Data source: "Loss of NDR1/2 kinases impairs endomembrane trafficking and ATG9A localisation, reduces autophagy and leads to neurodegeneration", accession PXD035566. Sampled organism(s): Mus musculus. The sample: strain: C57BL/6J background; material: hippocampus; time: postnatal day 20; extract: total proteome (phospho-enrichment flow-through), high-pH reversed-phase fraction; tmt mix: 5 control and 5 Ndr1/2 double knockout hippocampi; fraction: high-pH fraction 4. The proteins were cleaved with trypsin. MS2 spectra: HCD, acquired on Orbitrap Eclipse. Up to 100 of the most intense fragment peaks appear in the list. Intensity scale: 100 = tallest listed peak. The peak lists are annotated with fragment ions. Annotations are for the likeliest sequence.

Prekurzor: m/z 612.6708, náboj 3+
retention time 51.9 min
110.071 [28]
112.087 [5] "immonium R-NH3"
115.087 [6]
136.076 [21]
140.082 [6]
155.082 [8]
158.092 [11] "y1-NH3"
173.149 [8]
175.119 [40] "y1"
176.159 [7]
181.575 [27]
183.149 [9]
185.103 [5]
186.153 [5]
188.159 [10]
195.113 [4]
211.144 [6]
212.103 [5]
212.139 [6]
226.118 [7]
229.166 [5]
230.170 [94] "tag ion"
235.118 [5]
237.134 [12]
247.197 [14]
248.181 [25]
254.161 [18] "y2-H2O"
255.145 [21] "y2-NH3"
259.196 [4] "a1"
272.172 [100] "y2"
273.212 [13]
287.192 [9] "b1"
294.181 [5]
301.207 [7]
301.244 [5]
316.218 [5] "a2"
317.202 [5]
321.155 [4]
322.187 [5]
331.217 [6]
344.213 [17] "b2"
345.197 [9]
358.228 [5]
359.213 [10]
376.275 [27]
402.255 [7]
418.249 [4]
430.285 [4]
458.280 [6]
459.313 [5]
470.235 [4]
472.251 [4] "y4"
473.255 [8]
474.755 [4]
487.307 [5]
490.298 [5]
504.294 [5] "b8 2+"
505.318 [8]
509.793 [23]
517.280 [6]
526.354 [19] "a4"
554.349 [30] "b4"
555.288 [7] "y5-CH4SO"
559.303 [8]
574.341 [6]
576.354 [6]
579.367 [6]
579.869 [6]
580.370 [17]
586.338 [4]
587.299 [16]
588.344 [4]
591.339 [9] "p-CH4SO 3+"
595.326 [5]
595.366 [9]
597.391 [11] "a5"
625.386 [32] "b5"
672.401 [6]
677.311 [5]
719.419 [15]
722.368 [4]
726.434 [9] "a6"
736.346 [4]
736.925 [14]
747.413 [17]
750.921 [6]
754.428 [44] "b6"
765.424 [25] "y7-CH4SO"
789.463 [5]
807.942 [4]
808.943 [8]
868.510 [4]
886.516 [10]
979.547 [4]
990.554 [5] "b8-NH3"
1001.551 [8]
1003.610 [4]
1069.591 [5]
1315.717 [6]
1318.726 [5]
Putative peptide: (tmt)-GGPLAEPRPLM(ox)AEPR 0.99
PTMs: a TMT 6/10/11-plex tag on the N-terminus and oxidation on M11 | Elemental formula: C77[13C]4H135N22[15N]O23S | Share of listed intensity explained: 45% | Cleavages seen: 9 of 14 | Source protein: Cleavage stimulation factor subunit 2 (Cstf2, Q8BIQ5) | Position in protein: 377-391 | Measured neutral mass: 1834.991 Da